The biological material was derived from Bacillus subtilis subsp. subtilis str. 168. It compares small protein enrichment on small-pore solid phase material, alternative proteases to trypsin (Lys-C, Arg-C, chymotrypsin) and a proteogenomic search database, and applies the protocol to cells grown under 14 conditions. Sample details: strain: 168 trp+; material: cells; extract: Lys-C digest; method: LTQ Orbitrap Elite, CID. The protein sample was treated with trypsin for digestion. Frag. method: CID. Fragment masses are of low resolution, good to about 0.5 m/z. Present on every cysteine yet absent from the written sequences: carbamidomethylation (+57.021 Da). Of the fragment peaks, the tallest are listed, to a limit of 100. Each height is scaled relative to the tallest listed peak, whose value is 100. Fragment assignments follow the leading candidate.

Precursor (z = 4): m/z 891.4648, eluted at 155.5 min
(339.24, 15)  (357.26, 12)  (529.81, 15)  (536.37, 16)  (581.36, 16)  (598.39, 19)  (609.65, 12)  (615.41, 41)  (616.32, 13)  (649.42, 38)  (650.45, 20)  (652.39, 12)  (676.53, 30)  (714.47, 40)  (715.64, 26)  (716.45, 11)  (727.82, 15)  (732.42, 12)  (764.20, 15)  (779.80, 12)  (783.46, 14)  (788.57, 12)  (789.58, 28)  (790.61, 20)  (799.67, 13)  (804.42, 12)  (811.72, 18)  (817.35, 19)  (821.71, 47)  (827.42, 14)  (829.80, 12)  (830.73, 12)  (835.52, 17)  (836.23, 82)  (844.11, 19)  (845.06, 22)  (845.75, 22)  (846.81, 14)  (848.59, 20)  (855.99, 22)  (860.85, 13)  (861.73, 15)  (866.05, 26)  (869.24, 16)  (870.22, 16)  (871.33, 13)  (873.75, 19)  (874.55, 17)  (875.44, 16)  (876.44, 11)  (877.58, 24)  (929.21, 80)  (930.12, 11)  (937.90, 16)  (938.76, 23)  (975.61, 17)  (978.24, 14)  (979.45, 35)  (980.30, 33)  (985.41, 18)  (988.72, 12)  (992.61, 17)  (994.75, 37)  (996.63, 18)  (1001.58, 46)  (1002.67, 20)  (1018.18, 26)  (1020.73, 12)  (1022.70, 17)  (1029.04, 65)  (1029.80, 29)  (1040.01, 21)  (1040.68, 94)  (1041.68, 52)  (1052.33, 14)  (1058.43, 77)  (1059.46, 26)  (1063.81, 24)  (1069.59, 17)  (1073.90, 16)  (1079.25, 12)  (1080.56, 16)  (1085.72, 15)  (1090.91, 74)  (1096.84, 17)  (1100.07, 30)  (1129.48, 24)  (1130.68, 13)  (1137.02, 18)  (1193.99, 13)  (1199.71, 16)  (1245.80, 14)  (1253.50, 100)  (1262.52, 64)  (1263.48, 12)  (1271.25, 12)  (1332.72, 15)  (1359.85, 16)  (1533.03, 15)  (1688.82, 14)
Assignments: 676.53 y6, 789.58 y7, 1001.58 y9, 1058.43 y10, 529.81 y10^2, 994.75 y19^2, 1262.52 y24^2, 357.26 b3, 615.41 b6, 714.47 b7, 1040.68 b10, 1253.50 b24^2, 929.21 y18-H2O^2, 598.39 b6-NH3, 616.32 b6 iso1, 1002.67 y9 iso1, 1041.68 b10 iso1, 1059.46 y10 iso1
First choice: [Carbamyl]-ITVSNGVLNVPNNPIIPFIEGDGTGPDIWNAASK
Conf.: tentative